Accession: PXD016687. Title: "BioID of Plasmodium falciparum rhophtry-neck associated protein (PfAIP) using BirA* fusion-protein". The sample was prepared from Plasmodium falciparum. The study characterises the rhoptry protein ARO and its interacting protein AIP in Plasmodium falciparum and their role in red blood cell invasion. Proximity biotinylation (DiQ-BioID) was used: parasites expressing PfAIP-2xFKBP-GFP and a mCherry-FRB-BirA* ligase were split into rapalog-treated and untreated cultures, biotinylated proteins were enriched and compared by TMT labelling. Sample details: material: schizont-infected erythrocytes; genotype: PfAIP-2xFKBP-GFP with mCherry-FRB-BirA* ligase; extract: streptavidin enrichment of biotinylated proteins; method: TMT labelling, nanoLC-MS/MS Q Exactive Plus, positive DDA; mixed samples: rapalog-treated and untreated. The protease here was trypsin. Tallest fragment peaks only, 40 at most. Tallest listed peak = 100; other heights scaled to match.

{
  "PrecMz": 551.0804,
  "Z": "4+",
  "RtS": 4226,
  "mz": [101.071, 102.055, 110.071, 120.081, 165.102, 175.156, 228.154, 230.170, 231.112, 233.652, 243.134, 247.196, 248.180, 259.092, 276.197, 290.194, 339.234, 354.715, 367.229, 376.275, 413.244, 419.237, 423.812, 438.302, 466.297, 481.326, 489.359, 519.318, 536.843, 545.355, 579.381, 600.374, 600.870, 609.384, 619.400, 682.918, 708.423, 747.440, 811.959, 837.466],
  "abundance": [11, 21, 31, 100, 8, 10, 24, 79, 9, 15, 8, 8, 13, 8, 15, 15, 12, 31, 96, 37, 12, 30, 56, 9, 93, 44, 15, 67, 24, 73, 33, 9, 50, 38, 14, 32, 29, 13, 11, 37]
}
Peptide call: [+229.1629]-HVLEEFQQDK[+229.1629]LK[+229.1629]
Confidence: 99%
Modified residues: a TMT 6/10/11-plex tag on the N-terminus, a TMT 6/10/11-plex tag on K10 and a TMT 6/10/11-plex tag on K12
Chemical formula: C92[13C]12H168N21[15N]3O27
Mass error: +4.6 ppm
Intensity explained: 85%
Cleavages seen: 11 of 11
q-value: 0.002
Protein match: Guanylate cyclase alpha (GCalpha, Q8IHY1)
Species: Plasmodium falciparum
Measured neutral mass: 2200.292 Da
Order taken from the database: none
Annotated peaks:
mz,ion
120.081,imm(F)
367.229,b1+
466.297,b2+
230.170,cleaved tag
545.355,y5++
423.812,y3++
600.870,y6-NH3++
481.326,y4++
609.384,y6++
376.275,y1+
837.466,b5+
579.381,b3+
682.918,y7++
110.071,imm(H)
354.715,b4++
419.237,b5++
708.423,b4+
536.843,y5-NH3++
102.055,imm(E)
290.194,b3++
489.359,y2+
233.652,b2++
747.440,y8++
339.234,a1+
101.071,imm(Q)
811.959,y9++
438.302,a2+
600.374,y6-H2O++
243.134,int(LE)
259.092,int(EE)